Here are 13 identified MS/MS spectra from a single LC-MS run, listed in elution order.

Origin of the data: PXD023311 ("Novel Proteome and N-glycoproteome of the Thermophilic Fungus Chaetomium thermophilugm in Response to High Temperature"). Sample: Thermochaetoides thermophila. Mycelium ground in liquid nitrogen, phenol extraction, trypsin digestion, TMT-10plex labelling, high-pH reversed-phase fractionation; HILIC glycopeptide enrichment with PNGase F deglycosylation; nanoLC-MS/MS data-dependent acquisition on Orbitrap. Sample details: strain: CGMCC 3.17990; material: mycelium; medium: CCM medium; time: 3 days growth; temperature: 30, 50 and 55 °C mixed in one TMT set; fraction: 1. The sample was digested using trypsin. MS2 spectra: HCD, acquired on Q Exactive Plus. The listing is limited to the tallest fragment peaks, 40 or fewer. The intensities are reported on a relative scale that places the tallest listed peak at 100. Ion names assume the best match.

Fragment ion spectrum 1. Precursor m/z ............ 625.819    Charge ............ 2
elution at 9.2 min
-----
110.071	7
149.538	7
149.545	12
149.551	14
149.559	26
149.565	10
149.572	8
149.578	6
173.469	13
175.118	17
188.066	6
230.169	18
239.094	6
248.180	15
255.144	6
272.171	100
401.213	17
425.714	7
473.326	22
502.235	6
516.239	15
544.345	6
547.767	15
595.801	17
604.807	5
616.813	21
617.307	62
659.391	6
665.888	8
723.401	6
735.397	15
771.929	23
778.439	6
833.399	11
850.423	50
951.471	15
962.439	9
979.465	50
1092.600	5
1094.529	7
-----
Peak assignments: 175.118: y1, 230.169: tag ion, 255.144: y2-NH3, 272.171: y2, 401.213: y3, 425.714: b5^2+, 516.239: y4, 616.813: precursor-H2O^2+, 617.307: precursor-NH3^2+, 735.397: b4, 833.399: b5-NH3, 850.423: b5, 951.471: a6, 962.439: b6-NH3, 979.465: b6
Match: [TMT6plex]-SFRDDEPR
Assignment confidence: 99%
Bond coverage: 4 of 7
Protein match: Putative RNA binding protein (CTHT_0067200, G0SGQ6)
Precursor neutral mass: 1249.623 Da

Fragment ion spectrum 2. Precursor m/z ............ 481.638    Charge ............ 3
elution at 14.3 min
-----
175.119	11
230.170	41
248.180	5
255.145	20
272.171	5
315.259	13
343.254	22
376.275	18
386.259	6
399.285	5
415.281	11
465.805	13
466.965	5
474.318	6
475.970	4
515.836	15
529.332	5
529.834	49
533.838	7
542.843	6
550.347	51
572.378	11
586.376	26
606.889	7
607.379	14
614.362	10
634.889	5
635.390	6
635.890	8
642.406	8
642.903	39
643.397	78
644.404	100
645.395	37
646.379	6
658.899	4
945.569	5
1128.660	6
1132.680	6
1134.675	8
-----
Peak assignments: 175.119: y1, 230.170: tag ion, 255.145: y2-NH3, 272.171: y2, 315.259: a1, 343.254: b1, 415.281: b3^2+, 465.805: b4^2+, 475.970: precursor-NH3^3+, 529.834: b5^2+, 586.376: b6^2+, 614.362: y5
Match: [TMT6plex]-LK[TMT6plex]ETQLPR
Assignment confidence: 99%
Bond coverage: 6 of 7
Protein match: DNA-directed RNA polymerases I, II, and III subunit RPABC1 (CTHT_0030140, G0S3P6)
Precursor neutral mass: 1441.892 Da

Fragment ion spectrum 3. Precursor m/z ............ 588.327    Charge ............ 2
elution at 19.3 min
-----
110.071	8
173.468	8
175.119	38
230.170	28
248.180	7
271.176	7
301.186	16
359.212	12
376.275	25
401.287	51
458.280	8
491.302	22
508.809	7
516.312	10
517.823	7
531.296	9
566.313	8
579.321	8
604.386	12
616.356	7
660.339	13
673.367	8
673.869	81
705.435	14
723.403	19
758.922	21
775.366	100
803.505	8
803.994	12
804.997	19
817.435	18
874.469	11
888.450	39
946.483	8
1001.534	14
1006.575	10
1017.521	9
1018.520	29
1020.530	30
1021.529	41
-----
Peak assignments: 175.119: y1, 230.170: tag ion, 271.176: y2-NH3, 359.212: b1, 401.287: y3, 516.312: y4, 531.296: b3, 579.321: precursor-H2O^2+, 660.339: b4, 775.366: b5, 817.435: y7, 888.450: b6, 1001.534: b7
Match: [TMT6plex]-ETAEDLLR
Assignment confidence: 99%
Bond coverage: 6 of 7
Protein match: Phenylacetyl-CoA ligase-like protein (CTHT_0008210, G0RZZ9)
Precursor neutral mass: 1174.639 Da

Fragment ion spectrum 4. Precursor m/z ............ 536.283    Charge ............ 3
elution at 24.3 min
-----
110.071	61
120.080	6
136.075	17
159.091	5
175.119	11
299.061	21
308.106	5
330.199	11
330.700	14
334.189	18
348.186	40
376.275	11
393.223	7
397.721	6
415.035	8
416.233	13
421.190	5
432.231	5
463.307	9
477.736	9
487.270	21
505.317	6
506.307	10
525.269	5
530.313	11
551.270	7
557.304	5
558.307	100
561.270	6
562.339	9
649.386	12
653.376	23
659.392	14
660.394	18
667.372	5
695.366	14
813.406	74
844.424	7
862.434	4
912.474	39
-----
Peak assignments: 110.071: imm. H, 120.080: imm. F, 175.119: y1, 308.106: int(C[Carbamidomethyl]F), 348.186: b5^2+, 393.223: y3, 397.721: b6^2+, 416.233: b2, 421.190: int(C[Carbamidomethyl]FL), 477.736: b7^2+, 487.270: b3, 506.307: y4, 525.269: y8^2+, 530.313: a4, 551.270: b8^2+, 558.307: b4, 653.376: y5, 667.372: a5, 695.366: b5, 813.406: y6, 912.474: y7
Match: [TMT6plex]-ADAAHVC[Carbamidomethyl]FLFAR
Assignment confidence: 99%
Bond coverage: 9 of 11
Protein match: Protein transport protein sec16 (CTHT_0067660, G0SGV0)
Precursor neutral mass: 1605.827 Da

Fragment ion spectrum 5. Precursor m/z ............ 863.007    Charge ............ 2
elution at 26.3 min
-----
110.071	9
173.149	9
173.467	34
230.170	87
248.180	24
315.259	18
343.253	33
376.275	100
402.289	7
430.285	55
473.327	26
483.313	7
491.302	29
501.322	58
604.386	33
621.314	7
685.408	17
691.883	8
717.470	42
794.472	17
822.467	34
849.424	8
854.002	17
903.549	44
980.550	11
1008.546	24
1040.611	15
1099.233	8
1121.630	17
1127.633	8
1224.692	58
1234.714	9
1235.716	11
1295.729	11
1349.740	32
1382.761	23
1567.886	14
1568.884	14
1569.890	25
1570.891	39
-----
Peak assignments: 110.071: imm. H, 230.170: tag ion, 315.259: a1, 343.253: b1, 376.275: y1, 402.289: a2, 430.285: b2, 473.327: a3, 483.313: b3-H2O, 491.302: y2, 501.322: b3, 604.386: y3, 621.314: int(PSHWL), 685.408: b5, 691.883: y10^2+, 717.470: y4, 794.472: a6, 822.467: b6, 854.002: precursor-H2O^2+, 903.549: y5, 980.550: a7, 1008.546: b7, 1040.611: y6, 1121.630: b8, 1127.633: y7, 1224.692: y8, 1234.714: b9, 1235.716: b9 M+1, 1295.729: y9, 1349.740: b10, 1382.761: y10
Match: [TMT6plex]-LSAPSHWLLDK[TMT6plex]
Assignment confidence: 99%
Bond coverage: 10 of 10
Protein match: 40S ribosomal protein S4 (CTHT_0012920, G0S1A6)
Precursor neutral mass: 1723.999 Da

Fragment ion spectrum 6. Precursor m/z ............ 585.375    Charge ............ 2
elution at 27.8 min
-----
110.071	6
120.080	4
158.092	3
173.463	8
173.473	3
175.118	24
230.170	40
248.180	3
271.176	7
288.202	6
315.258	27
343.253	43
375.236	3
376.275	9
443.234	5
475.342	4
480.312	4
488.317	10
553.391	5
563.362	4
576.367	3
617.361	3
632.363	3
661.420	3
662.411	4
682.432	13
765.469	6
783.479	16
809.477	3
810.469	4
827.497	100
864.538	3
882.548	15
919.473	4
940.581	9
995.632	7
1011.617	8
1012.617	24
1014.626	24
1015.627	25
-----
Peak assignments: 158.092: y1-NH3, 175.118: y1, 230.170: tag ion, 271.176: y2-NH3, 288.202: y2, 315.258: a1, 343.253: b1, 488.317: y4, 553.391: b3, 576.367: precursor-H2O^2+, 617.361: y5, 682.432: b4, 765.469: b5-H2O, 783.479: b5, 810.469: y7-NH3, 827.497: y7, 864.538: b6-H2O, 882.548: b6, 995.632: b7
Match: [TMT6plex]-LPIETVLR
Assignment confidence: 99%
Bond coverage: 6 of 7
Precursor neutral mass: 1168.735 Da

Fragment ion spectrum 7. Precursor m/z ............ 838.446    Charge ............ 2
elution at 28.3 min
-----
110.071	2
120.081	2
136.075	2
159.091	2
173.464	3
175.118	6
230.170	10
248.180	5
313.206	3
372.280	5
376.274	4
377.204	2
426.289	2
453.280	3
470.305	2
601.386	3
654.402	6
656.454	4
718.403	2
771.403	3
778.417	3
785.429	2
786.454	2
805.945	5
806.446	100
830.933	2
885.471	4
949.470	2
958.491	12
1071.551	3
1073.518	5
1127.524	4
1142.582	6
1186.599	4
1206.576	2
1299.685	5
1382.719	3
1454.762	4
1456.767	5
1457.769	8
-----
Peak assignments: 159.091: imm. W, 175.118: y1, 230.170: tag ion, 377.204: b1, 426.289: b2-CH4SO, 453.280: y4-NH3, 470.305: y4, 654.402: b4-CH4SO, 718.403: b4, 806.446: precursor-CH4SO^2+, 885.471: b6-CH4SO, 949.470: b6, 958.491: y8, 1071.551: b7-CH4SO, 1073.518: y9, 1142.582: b8-CH4SO, 1186.599: y10, 1206.576: b8, 1299.685: y11
Match: [TMT6plex]-M[Oxidation]ILDC[Carbamidomethyl]AWAPVVR
Assignment confidence: 99%
Bond coverage: 7 of 11
Protein match: Elongator complex protein 2 (CTHT_0062040, G0SE12)
Precursor neutral mass: 1674.877 Da

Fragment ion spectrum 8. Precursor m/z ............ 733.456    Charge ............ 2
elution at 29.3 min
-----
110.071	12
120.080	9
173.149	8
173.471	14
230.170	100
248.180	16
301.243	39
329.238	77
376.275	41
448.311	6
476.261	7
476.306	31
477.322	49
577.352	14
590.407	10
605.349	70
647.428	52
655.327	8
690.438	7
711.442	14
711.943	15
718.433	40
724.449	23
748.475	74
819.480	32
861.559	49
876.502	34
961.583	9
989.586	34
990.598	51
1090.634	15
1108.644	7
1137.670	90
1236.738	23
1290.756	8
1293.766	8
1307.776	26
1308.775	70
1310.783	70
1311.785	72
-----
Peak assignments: 120.080: imm. F, 230.170: tag ion, 301.243: a1, 329.238: b1, 376.275: y1, 448.311: a2, 476.306: b2, 477.322: y2, 577.352: a3, 590.407: y3, 605.349: b3, 647.428: y4, 690.438: a4, 718.433: b4, 724.449: precursor-H2O^2+, 748.475: y5, 819.480: b5, 861.559: y6, 876.502: b6, 989.586: b7, 990.598: y7, 1090.634: b8, 1137.670: y8
Match: [TMT6plex]-VFELTGITK[TMT6plex]
Assignment confidence: 99%
Bond coverage: 8 of 8
Protein match: acetyl-CoA C-acyltransferase (CTHT_0042470, G0SAJ1)
Precursor neutral mass: 1464.897 Da

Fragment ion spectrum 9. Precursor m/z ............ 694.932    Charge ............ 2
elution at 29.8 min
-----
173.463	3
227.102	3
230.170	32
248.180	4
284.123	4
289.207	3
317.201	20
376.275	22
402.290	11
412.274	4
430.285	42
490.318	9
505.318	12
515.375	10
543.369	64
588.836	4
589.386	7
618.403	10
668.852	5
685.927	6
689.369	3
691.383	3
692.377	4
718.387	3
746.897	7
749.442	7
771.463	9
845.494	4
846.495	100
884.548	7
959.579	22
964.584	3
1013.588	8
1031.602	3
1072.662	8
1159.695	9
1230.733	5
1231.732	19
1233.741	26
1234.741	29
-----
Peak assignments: 230.170: tag ion, 289.207: a1, 317.201: b1, 376.275: y1, 402.290: a2, 412.274: b2-H2O, 430.285: b2, 505.318: y2, 515.375: a3, 543.369: b3, 618.403: y3, 685.927: precursor-H2O^2+, 749.442: y4, 771.463: b5, 846.495: y5, 884.548: b6, 959.579: y6, 1013.588: b7, 1072.662: y7
Match: [TMT6plex]-SILPMLEK[TMT6plex]
Assignment confidence: 99%
Bond coverage: 7 of 7
Protein match: Phosphatase PP2A regulatory subunit A/Splicing factor 3B subunit 1-like HEAT repeat domain-containing protein (CTHT_0026380, G0S6I9)
Precursor neutral mass: 1387.849 Da

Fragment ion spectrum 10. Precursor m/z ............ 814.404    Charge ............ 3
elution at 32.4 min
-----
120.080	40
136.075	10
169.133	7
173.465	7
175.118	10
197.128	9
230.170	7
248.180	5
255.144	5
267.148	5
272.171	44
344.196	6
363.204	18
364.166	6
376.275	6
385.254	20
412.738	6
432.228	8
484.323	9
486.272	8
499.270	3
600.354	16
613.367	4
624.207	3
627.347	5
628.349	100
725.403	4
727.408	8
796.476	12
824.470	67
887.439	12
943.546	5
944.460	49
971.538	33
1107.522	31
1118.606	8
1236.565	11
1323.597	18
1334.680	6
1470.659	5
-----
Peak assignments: 120.080: imm. F, 136.075: imm. Y, 169.133: int(PV-CO), 175.118: y1, 197.128: int(PV), 230.170: tag ion, 255.144: y2-NH3, 272.171: y2, 344.196: int(PVF), 385.254: y3, 432.228: b2, 484.323: y4, 600.354: a4, 613.367: y5, 628.349: b4, 725.403: b5, 727.408: y6, 796.476: a6, 824.470: b6, 887.439: y7, 943.546: a7, 944.460: y8, 971.538: b7, 1107.522: y9, 1118.606: b8, 1236.565: y10, 1323.597: y11, 1334.680: b10, 1470.659: y12
Match: [TMT6plex]-DSPVPVFFSEYGC[Carbamidomethyl]NEVLPR
Assignment confidence: 99%
Bond coverage: 16 of 18
Protein match: 1,3-beta-glucanosyltransferase (CTHT_0015980, G0S249)
Precursor neutral mass: 2440.190 Da

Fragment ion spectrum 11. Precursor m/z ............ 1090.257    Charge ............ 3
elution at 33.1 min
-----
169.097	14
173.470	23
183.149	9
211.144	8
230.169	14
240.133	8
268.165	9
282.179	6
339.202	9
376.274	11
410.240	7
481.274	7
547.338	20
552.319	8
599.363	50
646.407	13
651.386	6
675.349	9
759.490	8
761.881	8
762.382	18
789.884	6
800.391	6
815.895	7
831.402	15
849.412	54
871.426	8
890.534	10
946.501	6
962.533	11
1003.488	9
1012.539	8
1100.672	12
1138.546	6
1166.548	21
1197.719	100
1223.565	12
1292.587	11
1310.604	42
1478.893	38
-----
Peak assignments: 169.097: int(AP), 183.149: int(PL-CO), 211.144: int(PL), 230.169: tag ion, 240.133: int(AAP), 268.165: int(PLG), 282.179: int(PAL), 339.202: int(PLGA), 376.274: y1, 410.240: int(PLGAA), 481.274: int(PLGAAA), 547.338: y3, 552.319: int(PPIML), 599.363: y9^2+, 646.407: y4, 651.386: int(PPIMLV), 675.349: b4, 759.490: y5, 762.382: b5, 831.402: b6-H2O, 849.412: b6, 890.534: y6, 1003.488: b8, 1100.672: y8, 1166.548: b9, 1197.719: y9, 1223.565: b10, 1292.587: b11-H2O, 1310.604: b11, 1478.893: y12
Match: [TMT6plex]-ESTQSSPGYGSPLGAAAPALPPIMLVGNK[TMT6plex]
Assignment confidence: 99%
Bond coverage: 15 of 28
Protein match: Ras-like protein (CTHT_0051640, G0SDF9)
Precursor neutral mass: 3267.749 Da

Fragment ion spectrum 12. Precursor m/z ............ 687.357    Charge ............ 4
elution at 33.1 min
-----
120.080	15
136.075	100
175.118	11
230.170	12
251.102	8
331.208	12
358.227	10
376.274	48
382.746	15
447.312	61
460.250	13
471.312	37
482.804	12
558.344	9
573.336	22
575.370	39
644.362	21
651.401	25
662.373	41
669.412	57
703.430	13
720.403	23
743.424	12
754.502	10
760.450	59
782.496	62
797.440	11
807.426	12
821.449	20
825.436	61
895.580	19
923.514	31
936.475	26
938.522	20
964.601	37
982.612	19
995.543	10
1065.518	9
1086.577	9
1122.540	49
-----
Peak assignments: 136.075: imm. Y, 230.170: tag ion, 251.102: int(SY), 358.227: b1, 376.274: y1, 447.312: y2, 471.312: b2, 558.344: y3-NH3, 575.370: y3, 651.401: b4-H2O, 669.412: b4, 703.430: y4, 743.424: y5-NH3, 754.502: a5, 760.450: y5, 782.496: b5, 895.580: b6, 923.514: y6, 964.601: b7-H2O, 982.612: b7, 1086.577: y7
Match: [TMT6plex]-QIPTILSYVDGDEYYGQQAK[TMT6plex]
Assignment confidence: 90%
Bond coverage: 13 of 19
Protein match: Putative heat shock protein (CTHT_0008010, G0RZX9)
Precursor neutral mass: 2745.399 Da

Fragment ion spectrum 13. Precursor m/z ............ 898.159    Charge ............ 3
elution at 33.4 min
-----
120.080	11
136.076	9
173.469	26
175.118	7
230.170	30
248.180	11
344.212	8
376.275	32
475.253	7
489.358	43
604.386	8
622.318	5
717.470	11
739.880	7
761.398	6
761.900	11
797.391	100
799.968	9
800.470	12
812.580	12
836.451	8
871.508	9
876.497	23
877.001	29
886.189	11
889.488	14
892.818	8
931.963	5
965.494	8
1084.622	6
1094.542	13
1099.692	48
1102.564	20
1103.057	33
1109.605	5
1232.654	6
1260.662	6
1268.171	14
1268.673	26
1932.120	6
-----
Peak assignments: 120.080: imm. F, 230.170: tag ion, 344.212: b1, 376.275: y1, 475.253: b2, 489.358: y2, 604.386: y3, 622.318: b3, 717.470: y4, 739.880: b10^2+, 797.391: b11^2+, 799.968: y12^2+, 800.470: y12^2+ M+1, 836.451: b5, 931.963: b14^2+, 965.494: b6, 1094.542: b7, 1099.692: y8, 1102.564: b17^2+, 1103.057: b17^2+ M+1, 1109.605: y17^2+
Match: [TMT6plex]-NMFTLEELRDDPTAILDIK[TMT6plex]
Assignment confidence: 99%
Bond coverage: 13 of 18
Protein match: RRM domain-containing protein (CTHT_0057890, G0SCN8)
Precursor neutral mass: 2691.455 Da